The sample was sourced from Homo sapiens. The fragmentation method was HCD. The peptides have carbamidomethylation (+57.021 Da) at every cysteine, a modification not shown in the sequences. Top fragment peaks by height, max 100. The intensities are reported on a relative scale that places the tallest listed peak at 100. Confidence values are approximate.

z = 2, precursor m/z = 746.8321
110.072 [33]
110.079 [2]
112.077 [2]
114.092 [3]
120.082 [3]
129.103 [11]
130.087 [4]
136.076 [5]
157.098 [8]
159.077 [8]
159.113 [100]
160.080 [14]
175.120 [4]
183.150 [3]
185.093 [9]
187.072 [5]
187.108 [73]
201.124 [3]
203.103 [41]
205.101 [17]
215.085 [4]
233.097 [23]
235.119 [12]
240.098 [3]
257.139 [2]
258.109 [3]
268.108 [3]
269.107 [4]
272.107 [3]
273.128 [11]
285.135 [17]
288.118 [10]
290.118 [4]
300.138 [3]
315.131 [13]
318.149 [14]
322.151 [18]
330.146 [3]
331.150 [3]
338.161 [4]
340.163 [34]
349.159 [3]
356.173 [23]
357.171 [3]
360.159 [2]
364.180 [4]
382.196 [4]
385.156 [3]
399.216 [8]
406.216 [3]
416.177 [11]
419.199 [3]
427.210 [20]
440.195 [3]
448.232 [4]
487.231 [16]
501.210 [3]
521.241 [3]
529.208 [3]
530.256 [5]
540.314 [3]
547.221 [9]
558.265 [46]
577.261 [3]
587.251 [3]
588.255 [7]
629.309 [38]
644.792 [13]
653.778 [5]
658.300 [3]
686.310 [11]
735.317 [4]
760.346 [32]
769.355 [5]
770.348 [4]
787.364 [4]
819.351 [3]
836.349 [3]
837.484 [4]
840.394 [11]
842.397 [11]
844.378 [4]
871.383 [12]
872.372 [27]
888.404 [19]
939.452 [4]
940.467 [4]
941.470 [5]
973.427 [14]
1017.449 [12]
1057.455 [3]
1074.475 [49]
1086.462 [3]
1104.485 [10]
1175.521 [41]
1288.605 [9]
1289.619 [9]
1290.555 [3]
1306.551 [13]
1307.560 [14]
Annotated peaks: 159.113 = a2; 187.108 = b2; 1074.475 = y10; 558.265 = y5; 1175.521 = y11; 203.103 = y2; 629.309 = y6; 340.163 = y3; 110.072 = imm(H); 760.346 = y7; 356.173 = int AFH; 233.097 = int MT; 427.210 = int AAFH; 888.404 = y8; 322.151 = y3-H2O; 285.135 = int FH; 205.101 = int MT-CO; 487.231 = y4; 1307.560 = y12 M+1; 318.149 = b3; 1306.551 = y12; 315.131 = int GEQ; 1017.449 = y9; 871.383 = y8-NH3; 235.119 = int HP; 416.177 = int TGEQ; 288.118 = int TGE; 185.093 = y2-H2O; 159.077 = int TG; 588.255 = y11^2; 187.072 = int GE; 653.778 = y12^2; 215.085 = int MT-H2O; 290.118 = int MTG; 1057.455 = y10-NH3; 419.199 = b4; 258.109 = int EQ; 300.138 = b3-H2O; 272.107 = int MTG-H2O; 120.082 = imm(F); 1290.555 = b12; 240.098 = int EQ-H2O; 587.251 = b6-H2O; 257.139 = int FH-CO
Sequences that fit: {"SVMTGEQMAAFHPS": "99%"}
Formula: C63H97N17O21S2
Source protein: Rho GTPase-activating protein 25 (ARHGAP25, P42331)
Residues: 25-38
Species: Homo sapiens
Residues whose order the peaks leave open: S1-V2, P13-S14